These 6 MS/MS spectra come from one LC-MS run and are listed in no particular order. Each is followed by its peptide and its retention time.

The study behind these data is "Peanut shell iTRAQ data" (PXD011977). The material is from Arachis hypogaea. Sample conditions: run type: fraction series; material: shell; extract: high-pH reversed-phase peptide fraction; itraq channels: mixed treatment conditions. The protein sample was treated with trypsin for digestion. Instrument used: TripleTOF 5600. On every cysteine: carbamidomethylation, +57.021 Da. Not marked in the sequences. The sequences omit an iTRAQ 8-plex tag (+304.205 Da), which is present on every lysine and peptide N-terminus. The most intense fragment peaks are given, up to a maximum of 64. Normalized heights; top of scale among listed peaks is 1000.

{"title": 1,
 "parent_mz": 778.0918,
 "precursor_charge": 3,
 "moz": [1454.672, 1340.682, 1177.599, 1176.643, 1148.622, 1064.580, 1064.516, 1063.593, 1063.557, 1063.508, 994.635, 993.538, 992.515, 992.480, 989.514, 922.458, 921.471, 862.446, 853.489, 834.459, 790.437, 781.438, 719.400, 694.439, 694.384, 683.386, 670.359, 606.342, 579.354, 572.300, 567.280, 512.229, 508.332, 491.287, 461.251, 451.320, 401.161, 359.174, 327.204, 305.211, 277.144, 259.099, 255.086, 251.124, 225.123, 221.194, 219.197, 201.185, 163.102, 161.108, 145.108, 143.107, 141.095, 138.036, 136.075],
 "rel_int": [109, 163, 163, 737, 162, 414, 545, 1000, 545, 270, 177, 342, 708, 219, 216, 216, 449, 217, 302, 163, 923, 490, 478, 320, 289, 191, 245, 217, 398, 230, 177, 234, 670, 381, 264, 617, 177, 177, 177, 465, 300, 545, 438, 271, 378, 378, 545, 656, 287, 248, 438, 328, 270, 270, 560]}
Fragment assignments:
mz,ion
451.32,y1
508.33,y2
781.44,y5
491.29,b1
719.40,b3
790.44,b4
921.47,b5
992.52,b6
1063.56,b7
1176.64,b8
136.08,imm(Y)
305.21,cleaved tag
Ranking:
- WDIAMAAIYLVSDAGK	0.99
tR = 61.8 min

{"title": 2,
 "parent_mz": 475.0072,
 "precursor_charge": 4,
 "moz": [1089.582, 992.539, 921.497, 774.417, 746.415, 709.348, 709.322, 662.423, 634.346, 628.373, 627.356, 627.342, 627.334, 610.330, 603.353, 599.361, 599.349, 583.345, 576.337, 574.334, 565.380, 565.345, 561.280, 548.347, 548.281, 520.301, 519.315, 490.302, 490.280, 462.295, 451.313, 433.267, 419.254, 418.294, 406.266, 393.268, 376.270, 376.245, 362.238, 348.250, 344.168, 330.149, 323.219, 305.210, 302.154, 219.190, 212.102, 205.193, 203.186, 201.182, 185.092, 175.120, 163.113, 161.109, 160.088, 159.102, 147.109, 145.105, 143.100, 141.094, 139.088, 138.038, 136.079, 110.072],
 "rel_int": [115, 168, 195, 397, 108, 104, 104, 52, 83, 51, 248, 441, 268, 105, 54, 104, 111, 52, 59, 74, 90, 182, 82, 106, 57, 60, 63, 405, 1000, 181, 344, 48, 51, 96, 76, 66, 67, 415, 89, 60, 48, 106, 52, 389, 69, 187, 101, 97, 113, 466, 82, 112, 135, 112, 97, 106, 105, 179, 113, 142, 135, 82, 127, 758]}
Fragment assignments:
mz,ion
451.31,y1
376.25,b1
490.30,b2
627.36,b3
774.42,b4
921.50,b5
992.54,b6
561.28,b7^2
627.34,y8-17^2
610.33,b3-17
348.25,a1
462.30,a2
599.36,a3
110.07,imm(H)
Ranking:
- ANHFFAELPDK	0.99
tR = 20.7 min

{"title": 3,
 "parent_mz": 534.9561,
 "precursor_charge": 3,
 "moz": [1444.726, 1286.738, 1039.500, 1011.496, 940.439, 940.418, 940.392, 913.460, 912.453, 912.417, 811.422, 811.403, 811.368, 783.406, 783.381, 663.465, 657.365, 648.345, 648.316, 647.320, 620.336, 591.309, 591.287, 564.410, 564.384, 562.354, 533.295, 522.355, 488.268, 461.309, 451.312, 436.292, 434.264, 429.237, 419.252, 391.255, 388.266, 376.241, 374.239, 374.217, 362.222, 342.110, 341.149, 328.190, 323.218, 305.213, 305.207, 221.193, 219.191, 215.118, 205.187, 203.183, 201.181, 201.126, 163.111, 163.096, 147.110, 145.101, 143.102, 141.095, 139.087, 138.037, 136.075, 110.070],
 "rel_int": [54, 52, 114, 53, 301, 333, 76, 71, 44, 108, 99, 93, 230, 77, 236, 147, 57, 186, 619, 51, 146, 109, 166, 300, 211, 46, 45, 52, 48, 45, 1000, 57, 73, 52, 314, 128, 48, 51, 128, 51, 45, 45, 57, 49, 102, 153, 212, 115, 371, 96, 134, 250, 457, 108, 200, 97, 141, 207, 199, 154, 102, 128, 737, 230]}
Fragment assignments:
mz,ion
451.31,y1
564.41,y2
663.47,y3
419.25,b1
591.31,b3
648.32,b4
811.40,b5
940.44,b6
1039.50,b7
391.26,a1
136.08,imm(Y)
305.21,cleaved tag
Ranking:
- NDGGYEVIK	0.99
tR = 10.6 min

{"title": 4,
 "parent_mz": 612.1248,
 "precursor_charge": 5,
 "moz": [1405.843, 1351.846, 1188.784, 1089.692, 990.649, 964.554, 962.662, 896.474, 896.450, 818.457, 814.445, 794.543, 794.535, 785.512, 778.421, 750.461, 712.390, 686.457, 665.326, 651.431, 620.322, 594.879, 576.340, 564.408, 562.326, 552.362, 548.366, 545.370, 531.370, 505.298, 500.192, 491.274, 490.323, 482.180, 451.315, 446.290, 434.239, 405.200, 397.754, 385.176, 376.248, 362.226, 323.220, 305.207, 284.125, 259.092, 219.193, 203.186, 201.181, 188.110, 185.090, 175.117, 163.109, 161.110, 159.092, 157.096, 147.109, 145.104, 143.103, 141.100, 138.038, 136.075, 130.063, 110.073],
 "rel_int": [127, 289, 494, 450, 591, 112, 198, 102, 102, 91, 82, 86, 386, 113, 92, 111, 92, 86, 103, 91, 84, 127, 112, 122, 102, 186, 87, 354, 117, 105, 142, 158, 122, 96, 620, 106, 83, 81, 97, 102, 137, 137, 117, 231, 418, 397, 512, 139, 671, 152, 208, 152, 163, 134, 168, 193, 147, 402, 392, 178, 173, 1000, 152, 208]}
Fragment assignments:
mz,ion
451.32,y1
552.36,y2
712.39,y3
896.47,y5
794.54,b2
446.29,b3^2
990.65,b4
1188.78,b6
1351.85,b7
500.19,int(PADES)
136.08,imm(Y)
Ranking:
- GKPVVVYFYPADESPSCTK	0.99
tR = 23.0 min

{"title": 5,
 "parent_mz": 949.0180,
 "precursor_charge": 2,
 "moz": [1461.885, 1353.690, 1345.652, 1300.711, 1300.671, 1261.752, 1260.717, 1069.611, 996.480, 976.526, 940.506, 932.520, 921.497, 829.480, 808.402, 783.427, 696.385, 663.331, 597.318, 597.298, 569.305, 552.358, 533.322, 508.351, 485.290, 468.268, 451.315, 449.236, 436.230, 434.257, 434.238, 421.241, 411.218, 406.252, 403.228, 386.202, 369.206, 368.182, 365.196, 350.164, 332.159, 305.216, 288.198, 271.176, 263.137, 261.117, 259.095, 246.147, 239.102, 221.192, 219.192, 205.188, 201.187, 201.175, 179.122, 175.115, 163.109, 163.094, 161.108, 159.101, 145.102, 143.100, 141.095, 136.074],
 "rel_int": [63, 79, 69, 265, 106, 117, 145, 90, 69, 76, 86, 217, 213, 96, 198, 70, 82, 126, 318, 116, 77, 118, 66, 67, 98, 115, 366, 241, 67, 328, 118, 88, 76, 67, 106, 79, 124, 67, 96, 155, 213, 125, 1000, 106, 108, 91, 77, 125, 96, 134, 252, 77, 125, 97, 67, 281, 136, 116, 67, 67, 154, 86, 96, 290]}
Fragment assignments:
mz,ion
451.32,y1
552.36,y2
829.48,y4
976.53,y5
1300.71,y8
434.26,b1
597.32,b2
808.40,b4
921.50,b5
1345.65,b8
406.25,a1
940.51,p-17^2
136.07,imm(Y)
Ranking:
- EYPNLFNYTK	0.99
tR = 27.6 min

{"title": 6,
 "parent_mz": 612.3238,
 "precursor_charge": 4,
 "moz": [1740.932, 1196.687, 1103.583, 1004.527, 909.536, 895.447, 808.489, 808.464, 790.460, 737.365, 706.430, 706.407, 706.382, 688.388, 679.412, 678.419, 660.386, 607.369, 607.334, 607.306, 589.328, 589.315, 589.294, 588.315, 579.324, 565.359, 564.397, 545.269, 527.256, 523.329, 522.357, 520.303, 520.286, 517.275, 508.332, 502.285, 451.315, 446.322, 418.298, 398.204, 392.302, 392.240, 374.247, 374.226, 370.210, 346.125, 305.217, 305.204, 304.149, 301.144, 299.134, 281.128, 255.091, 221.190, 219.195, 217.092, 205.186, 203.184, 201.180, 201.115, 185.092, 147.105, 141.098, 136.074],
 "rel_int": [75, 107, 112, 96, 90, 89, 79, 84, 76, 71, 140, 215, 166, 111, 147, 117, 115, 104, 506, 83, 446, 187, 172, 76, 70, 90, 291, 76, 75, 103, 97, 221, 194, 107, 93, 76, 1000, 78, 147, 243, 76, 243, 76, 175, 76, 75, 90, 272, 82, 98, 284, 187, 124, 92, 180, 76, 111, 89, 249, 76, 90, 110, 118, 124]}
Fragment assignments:
mz,ion
451.32,y1
564.40,y2
808.46,y4
909.54,y5
1196.69,y8
1740.93,y13
392.24,b1
520.30,b2
607.33,b3
706.41,b4
1004.53,b7
1103.58,b8
790.46,y4-18
502.29,b2-18
589.33,b3-18
688.39,b4-18
299.13,int(PSN)
346.13,int(TED)
398.20,int(VPSN)
545.27,int(PSNVF)
Ranking:
- SQSVPSNVFSSLTEDLK	0.99
tR = 43.6 min